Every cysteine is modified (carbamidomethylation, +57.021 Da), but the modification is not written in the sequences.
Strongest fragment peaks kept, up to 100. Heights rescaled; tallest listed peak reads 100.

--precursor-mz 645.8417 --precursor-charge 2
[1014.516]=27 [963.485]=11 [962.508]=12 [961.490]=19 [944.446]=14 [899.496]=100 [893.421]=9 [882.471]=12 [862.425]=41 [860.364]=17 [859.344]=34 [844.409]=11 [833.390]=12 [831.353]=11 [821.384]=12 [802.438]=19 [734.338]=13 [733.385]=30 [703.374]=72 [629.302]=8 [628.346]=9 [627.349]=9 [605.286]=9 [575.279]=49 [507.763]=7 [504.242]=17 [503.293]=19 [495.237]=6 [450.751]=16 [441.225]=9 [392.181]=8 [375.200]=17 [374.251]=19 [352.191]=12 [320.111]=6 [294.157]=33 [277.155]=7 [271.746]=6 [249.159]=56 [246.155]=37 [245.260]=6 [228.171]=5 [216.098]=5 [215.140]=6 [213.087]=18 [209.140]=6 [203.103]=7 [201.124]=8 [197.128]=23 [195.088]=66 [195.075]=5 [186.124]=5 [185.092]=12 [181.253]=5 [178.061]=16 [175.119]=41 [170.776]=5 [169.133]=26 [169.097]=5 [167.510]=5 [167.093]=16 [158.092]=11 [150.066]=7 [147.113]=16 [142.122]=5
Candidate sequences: {"YIDPVKAEEAR": "90%"}
Mods: none; Calculated mass: 1289.6616 Da; Matched intensity: 49%; Bond coverage: 9 of 10; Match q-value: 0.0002; Protein: Heat shock protein sti1 (MMYC01_203500, A0A175W6P7); Protein positions: 389-399; Species: Madurella mycetomatis; Measured neutral mass: 1289.669 Da; Residues whose order the peaks leave open: Y1-I2
Assigned peaks: y1 = 175.119, y2 = 246.155, y3 = 375.200, y4 = 504.242, y5 = 575.279, y6 = 703.374, y6++ = 352.191, y7 = 802.438, y8 = 899.496, y9 = 1014.516, y9++ = 507.763, b2 = 277.155, b3 = 392.181, y1-NH3 = 158.092, y8-NH3 = 882.471, a2 = 249.159, internal-PV-CO = 169.133, internal-DP-CO = 185.092, internal-PV = 197.128, internal-DP = 213.087, internal-VK = 228.171

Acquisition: The sample was taken from Madurella mycetomatis. The sample: strain: MM55; material: mycelia; treatment: iron limitation; time: 7 days; medium: iron-deplete yeast nitrogen base with glucose and glutamine, pH 6.5; extract: SDS lysate, FASP tryptic digest. Proteins were cut into peptides with trypsin. Measured on Q Exactive (HCD).